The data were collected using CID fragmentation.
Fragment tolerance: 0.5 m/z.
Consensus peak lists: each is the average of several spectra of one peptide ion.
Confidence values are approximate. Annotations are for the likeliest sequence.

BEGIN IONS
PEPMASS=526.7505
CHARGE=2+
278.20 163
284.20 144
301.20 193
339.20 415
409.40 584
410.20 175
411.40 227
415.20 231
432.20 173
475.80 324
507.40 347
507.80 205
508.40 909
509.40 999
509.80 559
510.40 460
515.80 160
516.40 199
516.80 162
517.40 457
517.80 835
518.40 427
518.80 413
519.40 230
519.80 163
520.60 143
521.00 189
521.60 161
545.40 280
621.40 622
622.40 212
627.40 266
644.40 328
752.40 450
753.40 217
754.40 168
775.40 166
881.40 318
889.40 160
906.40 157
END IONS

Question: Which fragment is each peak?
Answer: 278.20 [y2 +MK] | 409.40 [y3 +M] | 508.40 [y4 +V] | 621.40 [y5 +I] | 752.40 [y6 +M] | 881.40 [y7 +E] | 301.20 [b3 +GNE] | 432.20 [b4 +M] | 545.40 [b5 +I] | 644.40 [b6 +V] | 775.40 [b7 +M] | 906.40 [b8 +M] | 284.20 [b3-NH3] | 415.20 [b4-NH3] | 627.40 [b6-NH3] | 889.40 [b8-NH3] | 517.80 [precursor-H2O^2] | 410.20 [y3 iso1] | 622.40 [y5 iso1] | 753.40 [y6 iso1]

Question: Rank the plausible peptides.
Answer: GNEMIVMMK
Conf.: 0.99

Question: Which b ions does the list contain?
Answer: b3, b4, b5, b6, b7 and b8.

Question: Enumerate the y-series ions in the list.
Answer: y2, y3, y4, y5, y6 and y7.